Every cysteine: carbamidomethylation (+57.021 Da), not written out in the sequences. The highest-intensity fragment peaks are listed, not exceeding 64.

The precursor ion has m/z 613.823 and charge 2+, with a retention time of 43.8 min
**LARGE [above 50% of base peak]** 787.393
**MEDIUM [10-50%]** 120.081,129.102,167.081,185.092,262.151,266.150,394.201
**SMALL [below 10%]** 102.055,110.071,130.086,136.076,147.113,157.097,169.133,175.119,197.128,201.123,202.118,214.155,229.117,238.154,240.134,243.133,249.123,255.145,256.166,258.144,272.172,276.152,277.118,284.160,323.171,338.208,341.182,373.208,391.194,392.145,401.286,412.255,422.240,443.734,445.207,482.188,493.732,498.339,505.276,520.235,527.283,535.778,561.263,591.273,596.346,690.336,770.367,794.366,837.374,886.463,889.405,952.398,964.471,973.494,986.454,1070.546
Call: GVPSVPVAEESR, 99%
PTMs: none
Molecular formula: C52H87N15O19
Monoisotopic mass: 1225.6303 Da
Intensity explained: 68%
Backbone bonds with an ion: 10 of 11
Precursor neutral mass: 1225.631 Da
Residues whose order the peaks leave open: G1-V2
Fragment ions:
102.055 → imm E
129.102 → a2
157.097 → b2
167.081 → PS-H2O internal
169.133 → VP-CO internal
175.119 → y1
185.092 → PS internal
197.128 → VP internal
262.151 → y2
266.150 → VPS-H2O internal
284.160 → VPS internal
323.171 → b4-H2O
341.182 → b4
391.194 → y3
394.201 → y7++
422.240 → b5-H2O
443.734 → y8++
520.235 → y4
535.778 → y10++
591.273 → y5
690.336 → y6
770.367 → y7-NH3
787.393 → y7
886.463 → y8
973.494 → y9
1070.546 → y10

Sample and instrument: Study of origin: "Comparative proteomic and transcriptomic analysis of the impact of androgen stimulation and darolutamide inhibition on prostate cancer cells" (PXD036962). The biological material was derived from Homo sapiens. The sample: strain: VCaP; material: prostate cancer cell line. Digest: trypsin. Mass spectrometer: Q Exactive Plus. Fragmentation method: HCD.